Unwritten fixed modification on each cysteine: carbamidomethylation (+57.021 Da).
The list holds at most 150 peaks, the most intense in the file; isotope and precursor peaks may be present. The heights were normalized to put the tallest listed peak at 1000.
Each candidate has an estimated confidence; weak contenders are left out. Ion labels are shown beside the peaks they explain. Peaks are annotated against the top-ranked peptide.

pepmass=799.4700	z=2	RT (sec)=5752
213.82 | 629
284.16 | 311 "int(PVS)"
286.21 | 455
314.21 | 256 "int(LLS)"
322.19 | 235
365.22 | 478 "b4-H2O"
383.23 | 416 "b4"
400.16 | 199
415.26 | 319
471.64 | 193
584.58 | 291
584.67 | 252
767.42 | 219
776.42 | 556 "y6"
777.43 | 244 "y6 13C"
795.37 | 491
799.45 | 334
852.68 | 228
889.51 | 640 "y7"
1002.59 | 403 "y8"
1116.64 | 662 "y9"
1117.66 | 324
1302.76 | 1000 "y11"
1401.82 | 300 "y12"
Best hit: VPVSVNLLSK(+72.02)NLSR (confidence 0.85)
Formula: C70H124N20O22 | Calculated monoisotopic mass: 1596.9199 Da | Precursor mass error: +3.5 ppm | Protein match: Ribosomal L1 domain-containing protein 1 (RSL1D1, O76021) | Protein positions: 179-192 | Organism: Homo sapiens | Residues whose order the peaks leave open: V1-P2, S9-R14

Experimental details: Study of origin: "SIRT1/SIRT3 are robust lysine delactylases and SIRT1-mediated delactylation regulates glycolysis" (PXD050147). This sample is of Homo sapiens origin. The study asks whether the sirtuins SIRT1 and SIRT3 remove lysine lactylation (Kla) and which proteins they target. Proteins from wild-type, SIRT1 knockout and SIRT3 knockout HepG2 cells were digested, and lactylated or acetylated peptides were enriched with pan-specific antibodies and quantified. The peptides result from digestion with trypsin. Instrument = Q Exactive HF; fragmentation = HCD.